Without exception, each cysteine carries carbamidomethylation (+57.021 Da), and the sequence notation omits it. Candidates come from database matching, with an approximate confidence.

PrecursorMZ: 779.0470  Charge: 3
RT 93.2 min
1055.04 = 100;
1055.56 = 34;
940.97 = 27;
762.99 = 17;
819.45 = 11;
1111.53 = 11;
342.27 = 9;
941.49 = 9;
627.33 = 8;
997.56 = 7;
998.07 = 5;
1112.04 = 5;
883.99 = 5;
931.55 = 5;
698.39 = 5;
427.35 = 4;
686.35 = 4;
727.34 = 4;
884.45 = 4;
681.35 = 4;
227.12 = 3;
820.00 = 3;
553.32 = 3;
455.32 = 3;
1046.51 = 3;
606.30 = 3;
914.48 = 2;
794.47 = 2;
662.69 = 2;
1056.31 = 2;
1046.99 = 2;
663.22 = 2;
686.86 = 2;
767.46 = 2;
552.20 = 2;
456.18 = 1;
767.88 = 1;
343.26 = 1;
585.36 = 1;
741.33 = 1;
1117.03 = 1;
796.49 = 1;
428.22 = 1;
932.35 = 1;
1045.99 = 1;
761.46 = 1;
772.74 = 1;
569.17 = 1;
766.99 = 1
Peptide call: ILDINEIAELNADDKDTYNR
Probability: 99%
Chemical formula: C99H159N27O38 | Monoisotopic mass: 2334.1339 Da | Protein: Uncharacterized protein (AB1Y20_009951, A0AB34K5Z0) | Protein positions: 208-227 | Neutral mass: 2334.119 Da | Stretches of unproven order: E9-L10, N11-D16, T17-R20
Fragment annotation:
y4: 553.32
y10 2+: 606.30
y12 2+: 727.34
y13 2+: 762.99
y14 2+: 819.45
y15 2+: 883.99
y16 2+: 940.97
y17 2+: 997.56
y18 2+: 1055.04
y19 2+: 1111.53
b2: 227.12
b3: 342.27
b4: 455.32
b6: 698.39
b6-NH3: 681.35
b7-NH3: 794.47
a4: 427.35

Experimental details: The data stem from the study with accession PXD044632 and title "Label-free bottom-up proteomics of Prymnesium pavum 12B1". Species of origin: Prymnesium parvum. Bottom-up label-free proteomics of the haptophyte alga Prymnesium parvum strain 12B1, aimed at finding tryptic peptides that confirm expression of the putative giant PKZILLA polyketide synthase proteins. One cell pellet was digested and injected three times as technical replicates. Experimental condition: strain: 12B1; material: lyophilized cell pellet; extract: tryptic peptides (urea/SDS lysate). The protein sample was treated with trypsin for digestion. Spectra from Orbitrap Fusion, fragmentation method CID. Fragment m/z values are accurate only to about 0.5.